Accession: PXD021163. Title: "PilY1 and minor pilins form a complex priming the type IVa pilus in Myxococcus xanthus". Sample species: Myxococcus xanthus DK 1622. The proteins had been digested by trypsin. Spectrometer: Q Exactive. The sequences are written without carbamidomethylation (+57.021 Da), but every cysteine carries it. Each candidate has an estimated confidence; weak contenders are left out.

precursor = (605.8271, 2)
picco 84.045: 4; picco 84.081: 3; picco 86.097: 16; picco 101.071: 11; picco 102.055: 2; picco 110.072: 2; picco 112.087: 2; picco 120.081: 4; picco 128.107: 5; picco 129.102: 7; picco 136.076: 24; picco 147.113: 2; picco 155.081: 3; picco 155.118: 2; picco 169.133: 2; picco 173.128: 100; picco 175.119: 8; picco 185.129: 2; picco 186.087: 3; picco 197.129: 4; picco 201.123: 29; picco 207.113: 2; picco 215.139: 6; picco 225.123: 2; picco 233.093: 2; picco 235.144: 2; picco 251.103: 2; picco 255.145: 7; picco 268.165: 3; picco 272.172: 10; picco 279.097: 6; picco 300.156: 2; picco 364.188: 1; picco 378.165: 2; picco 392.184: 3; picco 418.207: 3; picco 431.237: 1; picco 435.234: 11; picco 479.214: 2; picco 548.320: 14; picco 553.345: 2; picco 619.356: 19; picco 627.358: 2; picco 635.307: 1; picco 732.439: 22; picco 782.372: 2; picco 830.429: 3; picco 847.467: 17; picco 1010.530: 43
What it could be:
1. TVYDLALYPR | 99%
Mods: none | Theoretical neutral mass: 1209.6394 Da | Mass error: +0.2 ppm | Intensity explained: 81% | Cleavages seen: 8 of 9 | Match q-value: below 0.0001 | Source protein: Cephalosporin hydroxylase family protein (MXAN_4410, Q1D442)
What each peak is:
picco 84.045: 4 [n/a]; picco 84.081: 3 [n/a]; picco 86.097: 16 [imm L/I]; picco 101.071: 11 [n/a]; picco 102.055: 2 [n/a]; picco 110.072: 2 [n/a]; picco 112.087: 2 [imm R-NH3]; picco 120.081: 4 [n/a]; picco 128.107: 5 [n/a]; picco 129.102: 7 [n/a]; picco 136.076: 24 [imm Y]; picco 147.113: 2 [n/a]; picco 155.081: 3 [n/a]; picco 155.118: 2 [n/a]; picco 169.133: 2 [n/a]; picco 173.128: 100 [a2]; picco 175.119: 8 [y1]; picco 185.129: 2 [internal LA]; picco 186.087: 3 [n/a]; picco 197.129: 4 [n/a]; picco 201.123: 29 [b2]; picco 207.113: 2 [n/a]; picco 215.139: 6 [n/a]; picco 225.123: 2 [n/a]; picco 233.093: 2 [n/a]; picco 235.144: 2 [n/a]; picco 251.103: 2 [internal YD-CO]; picco 255.145: 7 [y2-NH3]; picco 268.165: 3 [n/a]; picco 272.172: 10 [y2]; picco 279.097: 6 [internal YD]; picco 300.156: 2 [internal DLA]; picco 364.188: 1 [b3]; picco 378.165: 2 [internal VYD]; picco 392.184: 3 [internal YDL]; picco 418.207: 3 [y3-NH3]; picco 431.237: 1 [n/a]; picco 435.234: 11 [y3]; picco 479.214: 2 [b4]; picco 548.320: 14 [y4]; picco 553.345: 2 [n/a]; picco 619.356: 19 [y5]; picco 627.358: 2 [n/a]; picco 635.307: 1 [n/a]; picco 732.439: 22 [y6]; picco 782.372: 2 [n/a]; picco 830.429: 3 [n/a]; picco 847.467: 17 [y7]; picco 1010.530: 43 [y8]